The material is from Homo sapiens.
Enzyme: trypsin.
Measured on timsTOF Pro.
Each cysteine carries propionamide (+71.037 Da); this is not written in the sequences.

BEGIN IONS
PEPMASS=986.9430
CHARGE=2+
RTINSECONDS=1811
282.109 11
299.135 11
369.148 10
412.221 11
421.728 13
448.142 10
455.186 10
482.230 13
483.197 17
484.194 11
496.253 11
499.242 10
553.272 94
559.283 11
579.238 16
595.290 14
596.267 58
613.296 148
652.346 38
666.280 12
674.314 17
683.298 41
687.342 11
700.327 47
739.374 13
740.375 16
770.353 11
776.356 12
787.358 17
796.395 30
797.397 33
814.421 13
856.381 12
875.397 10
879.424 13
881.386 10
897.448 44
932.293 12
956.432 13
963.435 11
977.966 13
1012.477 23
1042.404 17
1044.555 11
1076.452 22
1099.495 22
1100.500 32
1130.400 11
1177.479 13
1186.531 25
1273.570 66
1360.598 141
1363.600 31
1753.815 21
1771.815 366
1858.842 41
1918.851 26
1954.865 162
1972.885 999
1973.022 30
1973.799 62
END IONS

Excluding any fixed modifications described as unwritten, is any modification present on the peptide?
No, there is none to report.

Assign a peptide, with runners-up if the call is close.
NSPSNLSSSSDTGSVGGTYR [firm]

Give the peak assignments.
b3-NH3 = 282.109; b3 = 299.135; int. PSNL = 412.221; y4 = 496.253; y5 = 553.272; b6-H2O = 595.290; b6-NH3 = 596.267; b6 = 613.296; y6 = 652.346; b7-NH3 = 683.298; b7 = 700.327; y7 = 739.374; b8 = 787.358; y8 = 796.395; b9-H2O = 856.381; y9-H2O = 879.424; y9 = 897.448; y10 = 1012.477; b11 = 1076.452; y11 = 1099.495; b12 = 1177.479; y12 = 1186.531; y13 = 1273.570; y14 = 1360.598; y18-H2O = 1753.815; y18 = 1771.815; y19 = 1858.842; precursor = 1972.885

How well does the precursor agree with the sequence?
The m/z calculates to 986.9458, so the error is -2.8 ppm.

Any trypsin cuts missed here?
There are none.

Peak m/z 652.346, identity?
m/z: 652.346 | Ion: y6 | Description: the last 6 residues (VGGTYR), charge 1+

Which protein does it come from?
Signal-induced proliferation-associated 1-like protein 1 (SIPA1L1, O43166), residues 1148 to 1167.